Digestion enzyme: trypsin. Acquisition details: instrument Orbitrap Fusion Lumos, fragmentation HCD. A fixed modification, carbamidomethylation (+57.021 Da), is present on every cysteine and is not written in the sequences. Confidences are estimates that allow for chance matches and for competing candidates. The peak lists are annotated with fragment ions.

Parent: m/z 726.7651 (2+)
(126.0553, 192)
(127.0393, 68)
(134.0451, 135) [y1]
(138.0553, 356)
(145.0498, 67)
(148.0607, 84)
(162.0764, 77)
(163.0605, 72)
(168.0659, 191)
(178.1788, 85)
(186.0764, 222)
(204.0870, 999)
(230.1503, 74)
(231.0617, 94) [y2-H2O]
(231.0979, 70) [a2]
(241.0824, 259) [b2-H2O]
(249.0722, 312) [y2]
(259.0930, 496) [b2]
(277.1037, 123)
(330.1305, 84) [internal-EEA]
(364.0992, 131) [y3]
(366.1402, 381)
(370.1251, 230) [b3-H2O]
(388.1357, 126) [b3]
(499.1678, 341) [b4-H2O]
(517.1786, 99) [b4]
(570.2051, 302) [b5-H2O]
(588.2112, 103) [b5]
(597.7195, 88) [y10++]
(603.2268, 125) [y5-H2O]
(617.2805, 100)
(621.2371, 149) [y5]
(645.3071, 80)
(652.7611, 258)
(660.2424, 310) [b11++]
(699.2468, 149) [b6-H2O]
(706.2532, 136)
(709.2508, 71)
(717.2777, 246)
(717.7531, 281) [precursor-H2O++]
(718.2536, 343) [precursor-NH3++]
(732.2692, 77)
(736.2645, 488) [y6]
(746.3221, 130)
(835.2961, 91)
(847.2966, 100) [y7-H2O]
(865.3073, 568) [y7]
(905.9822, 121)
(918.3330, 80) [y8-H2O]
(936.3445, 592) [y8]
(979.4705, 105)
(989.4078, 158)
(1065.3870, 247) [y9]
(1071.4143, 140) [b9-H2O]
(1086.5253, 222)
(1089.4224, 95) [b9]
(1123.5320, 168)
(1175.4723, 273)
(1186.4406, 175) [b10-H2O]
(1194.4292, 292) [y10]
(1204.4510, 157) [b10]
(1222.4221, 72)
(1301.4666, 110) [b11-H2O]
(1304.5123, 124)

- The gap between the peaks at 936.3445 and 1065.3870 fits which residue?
  The gap comes to 129.0425. The residue that fits is glutamate (E), residue mass 129.0426.

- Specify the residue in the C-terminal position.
  D (aspartate).

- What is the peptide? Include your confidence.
  EEEEAEDKEDDD
Confidence: 0.99
Not ruled out: none found

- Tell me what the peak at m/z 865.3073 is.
  The identity of the m/z 865.3073 peak is y7: the last 7 residues (EDKEDDD), charge 1+.